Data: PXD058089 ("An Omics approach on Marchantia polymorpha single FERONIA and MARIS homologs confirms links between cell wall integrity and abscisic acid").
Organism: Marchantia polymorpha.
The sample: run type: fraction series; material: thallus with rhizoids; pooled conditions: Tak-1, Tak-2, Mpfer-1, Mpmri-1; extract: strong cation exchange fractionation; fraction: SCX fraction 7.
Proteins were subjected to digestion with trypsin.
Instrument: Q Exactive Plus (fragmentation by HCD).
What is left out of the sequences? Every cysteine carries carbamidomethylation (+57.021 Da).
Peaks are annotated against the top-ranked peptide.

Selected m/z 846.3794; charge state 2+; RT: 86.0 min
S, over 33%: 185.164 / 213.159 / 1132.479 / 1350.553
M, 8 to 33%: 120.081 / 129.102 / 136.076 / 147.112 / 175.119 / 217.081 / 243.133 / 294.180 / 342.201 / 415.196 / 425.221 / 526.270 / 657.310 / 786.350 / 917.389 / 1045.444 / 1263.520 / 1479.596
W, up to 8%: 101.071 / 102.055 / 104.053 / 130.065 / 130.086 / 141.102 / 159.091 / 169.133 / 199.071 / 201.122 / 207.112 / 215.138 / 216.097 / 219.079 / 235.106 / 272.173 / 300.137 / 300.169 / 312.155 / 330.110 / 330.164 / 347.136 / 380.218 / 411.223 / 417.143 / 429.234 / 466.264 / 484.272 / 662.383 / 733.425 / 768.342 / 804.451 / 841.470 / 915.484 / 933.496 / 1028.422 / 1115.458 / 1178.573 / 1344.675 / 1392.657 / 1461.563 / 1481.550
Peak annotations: y1+ +K at 147.112, y2+ +F at 294.180, y3+ +M at 425.221, y4+ +T at 526.270, y5+ +M at 657.310, y6+ +E at 786.350, y7+ +M at 917.389, y8+ +Q at 1045.444, y9+ +S at 1132.479, y10+ +M at 1263.520, y11+ +S at 1350.553, y12+ +E at 1479.596, b2+ +VL at 213.159, b3+ +E at 342.201, b4+ +S at 429.234, y1-H2O+ at 129.102, y1-NH3+ at 130.086, y6-H2O+ at 768.342, y8-NH3+ at 1028.422, y9-NH3+ at 1115.458, b4-H2O+ at 411.223, a2+ at 185.164, ES-H2O internal at 199.071, LE-CO internal at 215.138, SQ internal at 216.097, ES internal at 217.081, SM internal at 219.079, LE internal at 243.133, LES-H2O internal at 312.155, LES internal at 330.164, MSQ internal at 347.136, immonium Q at 101.071, immonium E at 102.055, immonium M at 104.053, immonium F at 120.081
Interpretation: VLESMSQMEMTMFK
How sure: near certain
PTMs: none
Error: +0.2 ppm
Intensity explained: 78%
Bond coverage: 12 of 13
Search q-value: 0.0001
Neutral mass: 1690.744 Da
Residues the ladder does not order: V1-L2
Likely co-fragmented peptide: LWDVNMEAAPVATFK/2 at m/z 846.43, with b2+ at 300.169, b3+ at 415.196, y4+ at 466.264, y6+ at 662.383, y7+ at 733.425, y9+ at 933.496